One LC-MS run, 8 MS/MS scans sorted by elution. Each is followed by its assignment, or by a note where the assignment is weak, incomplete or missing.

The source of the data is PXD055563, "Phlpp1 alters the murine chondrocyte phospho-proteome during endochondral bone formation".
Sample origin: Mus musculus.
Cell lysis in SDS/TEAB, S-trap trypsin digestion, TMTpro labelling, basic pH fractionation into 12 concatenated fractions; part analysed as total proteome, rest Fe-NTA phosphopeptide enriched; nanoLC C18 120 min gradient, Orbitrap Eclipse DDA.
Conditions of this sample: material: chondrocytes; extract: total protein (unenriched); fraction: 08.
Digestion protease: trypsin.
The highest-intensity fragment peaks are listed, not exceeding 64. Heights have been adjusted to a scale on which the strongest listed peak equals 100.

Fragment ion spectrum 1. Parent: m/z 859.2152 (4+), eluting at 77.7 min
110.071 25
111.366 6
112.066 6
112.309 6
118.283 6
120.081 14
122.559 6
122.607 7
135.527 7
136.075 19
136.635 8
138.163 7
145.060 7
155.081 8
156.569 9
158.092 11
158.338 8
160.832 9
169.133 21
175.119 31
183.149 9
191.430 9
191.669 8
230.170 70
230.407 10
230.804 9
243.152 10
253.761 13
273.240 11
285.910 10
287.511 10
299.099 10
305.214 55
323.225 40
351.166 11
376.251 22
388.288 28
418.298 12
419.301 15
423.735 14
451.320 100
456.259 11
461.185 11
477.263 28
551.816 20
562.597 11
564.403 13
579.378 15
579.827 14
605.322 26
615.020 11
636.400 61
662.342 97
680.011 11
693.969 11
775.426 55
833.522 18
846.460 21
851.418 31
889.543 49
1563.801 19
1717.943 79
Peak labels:
451.320: y1+
579.378: y2+
636.400: y3+
889.543: y6+
579.827: y9++
477.263: b2+
605.322: b3+
662.342: b4+
775.426: b5+
846.460: b6+
305.214: tag ion
Leading candidate: [TMTpro]-GDQGIAGSDGLPGDK[TMTpro]GELGPN[Deamidated]GPVGQK[TMTpro], probable, 90%
Chemical formula: C129[13C]21H244N34[15N]6O50
Precursor error: +0.3 ppm
Matched intensity: 40%
Backbone bonds with an ion: 10 of 26
Species: Mus musculus
Observed mass: 3432.832 Da
Stretches of unproven order: G1-D2, G7-L18, G19-N21, G22-V24

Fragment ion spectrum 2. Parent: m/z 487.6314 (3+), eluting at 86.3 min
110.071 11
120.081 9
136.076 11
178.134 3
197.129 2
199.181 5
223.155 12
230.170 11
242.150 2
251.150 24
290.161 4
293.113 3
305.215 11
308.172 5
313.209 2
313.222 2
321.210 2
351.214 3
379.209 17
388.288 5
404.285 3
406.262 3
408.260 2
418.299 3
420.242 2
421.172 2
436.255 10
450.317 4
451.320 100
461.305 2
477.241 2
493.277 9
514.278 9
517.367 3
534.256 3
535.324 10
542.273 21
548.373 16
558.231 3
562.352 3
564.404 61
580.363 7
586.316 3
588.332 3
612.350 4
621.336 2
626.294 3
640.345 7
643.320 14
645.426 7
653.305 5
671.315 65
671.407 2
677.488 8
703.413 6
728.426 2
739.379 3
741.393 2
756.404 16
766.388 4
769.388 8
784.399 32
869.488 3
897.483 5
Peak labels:
451.320: y1+
564.404: y2+
677.488: y3+
251.150: b2+
308.172: b3+
379.209: b4+
542.273: b5+
671.315: b6+
784.399: b7+
897.483: b8+
290.161: b3-H2O+
653.305: b6-H2O+
766.388: b7-H2O+
223.155: a2+
351.214: a4+
514.278: a5+
643.320: a6+
756.404: a7+
869.488: a8+
242.150: internal-LGA
293.113: internal-YE
421.172: internal-GAYE
110.071: Imm-H
136.076: Imm-Y
305.215: tag ion
Leading candidate: HLGAYELLLK[TMTpro], confident, 99%
Chemical formula: C63[13C]7H114N14[15N]2O17
Precursor error: +0.0 ppm
Matched intensity: 72%
Backbone bonds with an ion: 8 of 9
Species: Bos taurus
Observed mass: 1459.872 Da
Stretches of unproven order: H1-L2

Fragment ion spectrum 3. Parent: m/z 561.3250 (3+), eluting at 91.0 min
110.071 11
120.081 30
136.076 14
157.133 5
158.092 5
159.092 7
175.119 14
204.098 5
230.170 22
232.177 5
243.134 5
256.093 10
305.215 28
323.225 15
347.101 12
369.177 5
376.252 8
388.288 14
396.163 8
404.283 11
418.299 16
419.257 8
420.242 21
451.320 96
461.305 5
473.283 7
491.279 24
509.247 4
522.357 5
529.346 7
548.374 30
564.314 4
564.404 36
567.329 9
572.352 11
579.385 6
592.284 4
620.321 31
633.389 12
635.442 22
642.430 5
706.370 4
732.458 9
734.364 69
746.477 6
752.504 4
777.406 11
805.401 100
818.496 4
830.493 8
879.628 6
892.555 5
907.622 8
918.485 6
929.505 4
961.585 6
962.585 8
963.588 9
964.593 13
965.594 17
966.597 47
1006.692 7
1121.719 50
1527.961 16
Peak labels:
451.320: y1+
564.404: y2+
635.442: y3+
420.242: b1+
491.279: b2+
620.321: b3+
734.364: b4+
805.401: b5+
918.485: b6+
746.477: y4-H2O+
706.370: a4+
777.406: a5+
243.134: internal-IE
305.215: tag ion
Leading candidate: [TMTpro]-N[Deamidated]AENAIEALK[TMTpro], confident, 99%
Chemical formula: C61[13C]14H126N14[15N]4O24
Precursor error: -0.7 ppm
Matched intensity: 45%
Backbone bonds with an ion: 9 of 9
Observed mass: 1680.953 Da
Stretches of unproven order: none

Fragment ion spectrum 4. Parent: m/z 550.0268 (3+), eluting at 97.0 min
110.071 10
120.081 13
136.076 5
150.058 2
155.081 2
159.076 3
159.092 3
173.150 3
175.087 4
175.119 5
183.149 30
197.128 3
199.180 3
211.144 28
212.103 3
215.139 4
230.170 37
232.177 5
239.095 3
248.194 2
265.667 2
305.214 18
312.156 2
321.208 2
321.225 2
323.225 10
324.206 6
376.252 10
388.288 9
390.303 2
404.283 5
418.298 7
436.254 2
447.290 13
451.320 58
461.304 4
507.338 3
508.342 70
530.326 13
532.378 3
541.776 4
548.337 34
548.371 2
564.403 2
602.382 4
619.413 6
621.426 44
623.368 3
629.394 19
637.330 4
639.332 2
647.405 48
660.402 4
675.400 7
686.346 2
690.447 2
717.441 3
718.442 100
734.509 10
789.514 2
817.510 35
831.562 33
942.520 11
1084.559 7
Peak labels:
451.320: y1+
508.342: y2+
621.426: y3+
734.509: y4+
831.562: y5+
376.252: b1+
447.290: b2+
548.337: b3+
647.405: b4+
718.442: b5+
817.510: b6+
530.326: b3-H2O+
629.394: b4-H2O+
619.413: a4+
690.447: a5+
789.514: a6+
183.149: internal-PL-CO
197.128: internal-VP
211.144: internal-PL
305.214: tag ion
Leading candidate: [TMTpro]-AATVAVPLIGK[TMTpro], confident, 99%
Chemical formula: C64[13C]14H136N14[15N]4O19
Precursor error: +0.3 ppm
Matched intensity: 72%
Backbone bonds with an ion: 10 of 10
Species: Mus musculus
Observed mass: 1647.059 Da
Cleavage: one end was not made by the enzyme
Stretches of unproven order: none

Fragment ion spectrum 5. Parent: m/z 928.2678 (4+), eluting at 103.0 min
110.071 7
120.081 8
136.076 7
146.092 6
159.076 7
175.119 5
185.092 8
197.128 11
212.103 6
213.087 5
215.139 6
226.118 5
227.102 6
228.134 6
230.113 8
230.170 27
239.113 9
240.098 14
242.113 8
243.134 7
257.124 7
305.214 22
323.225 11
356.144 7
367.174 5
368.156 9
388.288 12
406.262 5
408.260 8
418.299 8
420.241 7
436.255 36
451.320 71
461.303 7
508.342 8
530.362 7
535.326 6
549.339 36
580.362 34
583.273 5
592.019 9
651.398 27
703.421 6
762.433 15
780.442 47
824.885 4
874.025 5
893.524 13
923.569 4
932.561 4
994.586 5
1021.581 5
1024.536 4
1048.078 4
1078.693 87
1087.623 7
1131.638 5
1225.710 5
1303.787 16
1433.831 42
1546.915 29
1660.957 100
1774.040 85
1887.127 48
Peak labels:
451.320: y1+
580.362: y2+
651.398: y3+
780.442: y4+
893.524: y5+
1021.581: y6+
436.255: b1+
549.339: b2+
1078.693: b4+
1433.831: b7+
1546.915: b8+
1660.957: b9+
1774.040: b10+
1887.127: b11+
994.586: b12++
1087.623: b14++
762.433: y4-H2O+
1131.638: y7-H2O+
408.260: a1+
159.076: internal-TG
197.128: internal-LT-H2O
212.103: internal-TQ-H2O
215.139: internal-LT
227.102: internal-PE
228.134: internal-IN
230.113: internal-TQ
243.134: internal-EI
257.124: internal-QQ
356.144: internal-PEE
530.362: internal-PK[TMTpro]
583.273: internal-PEEIN
305.214: tag ion
Leading candidate: [TMTpro]-MIPK[TMTpro]PEEINLLTGESATQQQIEAEK[TMTpro], confident, 99%
Chemical formula: C144[13C]21H276N34[15N]6O52S
Precursor error: -0.2 ppm
Matched intensity: 76%
Backbone bonds with an ion: 16 of 24
Species: Mus musculus
Observed mass: 3709.042 Da
Cleavage: one end was not made by the enzyme
Stretches of unproven order: P3-K4, P5-E7, G13-E14, S15-Q19

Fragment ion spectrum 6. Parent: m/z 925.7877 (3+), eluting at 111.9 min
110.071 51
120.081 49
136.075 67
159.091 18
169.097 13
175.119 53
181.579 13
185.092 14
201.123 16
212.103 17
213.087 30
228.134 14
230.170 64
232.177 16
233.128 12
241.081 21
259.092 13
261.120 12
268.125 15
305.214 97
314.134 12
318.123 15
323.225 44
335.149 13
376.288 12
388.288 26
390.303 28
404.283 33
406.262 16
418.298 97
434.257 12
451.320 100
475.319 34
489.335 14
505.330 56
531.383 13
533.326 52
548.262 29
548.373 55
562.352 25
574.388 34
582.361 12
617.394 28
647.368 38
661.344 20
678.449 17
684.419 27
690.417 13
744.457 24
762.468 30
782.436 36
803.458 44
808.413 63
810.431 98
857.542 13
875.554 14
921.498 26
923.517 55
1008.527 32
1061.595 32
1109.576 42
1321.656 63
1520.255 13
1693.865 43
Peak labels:
175.119: y1+
335.149: y2+
548.262: y4+
661.344: y5+
808.413: y6+
921.498: y7+
1008.527: y8+
1109.576: y9+
1321.656: y11+
418.298: b1+
533.326: b2+
647.368: b4+
810.431: b5+
923.517: b6+
318.123: y2-NH3+
390.303: a1+
505.330: a2+
562.352: a3+
782.436: a5+
185.092: internal-DP-CO
201.123: internal-SL
213.087: internal-DP
228.134: internal-IN
314.134: internal-PDT
120.081: Imm-F
136.075: Imm-Y
305.214: tag ion
Leading candidate: [TMTpro]-LN[Deamidated]GGYLVDDSDPDTSLFINVC[Carbamidomethyl]R, confident, 99%
Chemical formula: C114[13C]7H188N28[15N]2O42S
Precursor error: +0.7 ppm
Matched intensity: 54%
Backbone bonds with an ion: 14 of 21
Species: Mus musculus
Observed mass: 2774.341 Da
Stretches of unproven order: V7-D11, P12-D13, N19-V20

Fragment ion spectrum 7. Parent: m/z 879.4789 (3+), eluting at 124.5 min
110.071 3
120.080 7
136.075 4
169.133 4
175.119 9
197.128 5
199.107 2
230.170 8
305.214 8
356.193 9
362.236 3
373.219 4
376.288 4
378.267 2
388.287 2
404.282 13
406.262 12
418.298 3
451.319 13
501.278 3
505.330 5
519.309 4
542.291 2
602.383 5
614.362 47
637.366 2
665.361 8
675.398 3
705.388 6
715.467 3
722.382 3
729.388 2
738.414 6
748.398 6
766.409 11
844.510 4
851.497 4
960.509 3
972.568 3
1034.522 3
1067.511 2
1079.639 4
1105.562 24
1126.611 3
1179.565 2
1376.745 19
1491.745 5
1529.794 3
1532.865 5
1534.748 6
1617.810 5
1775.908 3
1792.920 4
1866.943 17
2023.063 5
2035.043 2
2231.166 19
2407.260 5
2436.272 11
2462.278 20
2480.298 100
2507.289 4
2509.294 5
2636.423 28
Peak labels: none made
Leading candidate: no reliable match
Observed mass: 2635.415 Da

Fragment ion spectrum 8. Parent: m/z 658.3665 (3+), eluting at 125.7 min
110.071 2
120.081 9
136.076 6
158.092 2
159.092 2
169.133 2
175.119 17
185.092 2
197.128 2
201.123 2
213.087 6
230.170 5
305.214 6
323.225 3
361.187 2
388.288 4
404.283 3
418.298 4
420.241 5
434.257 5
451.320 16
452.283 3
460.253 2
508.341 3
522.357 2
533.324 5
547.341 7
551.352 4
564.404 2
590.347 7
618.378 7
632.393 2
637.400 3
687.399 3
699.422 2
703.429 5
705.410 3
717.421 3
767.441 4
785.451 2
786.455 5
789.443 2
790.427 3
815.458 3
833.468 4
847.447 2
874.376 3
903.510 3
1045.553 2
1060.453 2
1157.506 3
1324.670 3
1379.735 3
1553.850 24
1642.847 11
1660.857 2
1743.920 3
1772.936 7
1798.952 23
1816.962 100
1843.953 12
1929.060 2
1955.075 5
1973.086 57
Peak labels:
175.119: y1+
1553.850: y15+
420.241: b1+
533.324: b2+
632.393: b3+
158.092: y1-NH3+
1324.670: y13-NH3+
1973.086: precursor+
305.214: tag ion
Leading candidate: [TMTpro]-DLVSSLTSGLLTIGDR and a sodium ion in place of a proton (+21.982 Da), position not fixed by the fragments, unlikely, 25%
Observed mass: 1972.078 Da